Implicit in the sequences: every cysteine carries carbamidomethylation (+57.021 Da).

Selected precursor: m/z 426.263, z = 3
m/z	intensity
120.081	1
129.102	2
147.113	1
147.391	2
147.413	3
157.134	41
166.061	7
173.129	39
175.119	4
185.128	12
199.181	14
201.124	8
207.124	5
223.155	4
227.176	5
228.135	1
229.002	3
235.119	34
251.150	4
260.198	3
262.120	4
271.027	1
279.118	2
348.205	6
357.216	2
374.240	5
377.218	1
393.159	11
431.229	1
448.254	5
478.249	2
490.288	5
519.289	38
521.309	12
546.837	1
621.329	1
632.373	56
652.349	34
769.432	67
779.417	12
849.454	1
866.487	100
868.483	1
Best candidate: ALLLPHLAATTR, high, 99%
Modified residues: none | Chemical formula: C58H101N17O15 | Monoisotopic mass: 1275.7663 Da | Bonds covered: 9 of 11 | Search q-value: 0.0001
Matched peaks:
- y8, 866.487
- y7, 769.432
- y6, 632.373
- a2, 157.134
- y5, 519.289
- internal PH, 235.119
- internal LL-CO, 199.181
- b2, 185.128
- internal LPH, 348.205
- internal LL, 227.176
- y9^2, 490.288
- internal PH-CO, 207.124
- y4, 448.254
- internal HL, 251.150
- y1, 175.119
- internal HL-CO, 223.155
- internal LAAT, 357.216
- y3, 377.218
- y8-NH3, 849.454
- y4-NH3, 431.229

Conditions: Organisms in this study: Spodoptera frugiperda and Trichoplusia ni. Experimental condition: strain: High Five; material: cells; extract: tryptic peptides, high pH reversed-phase prefractionated; method: MaxQuant Andromeda peak list, HCD FTMS. Peptides were produced with trypsin as the protease. Where isotope peaks gave a fragment's charge, it was converted to its singly charged m/z.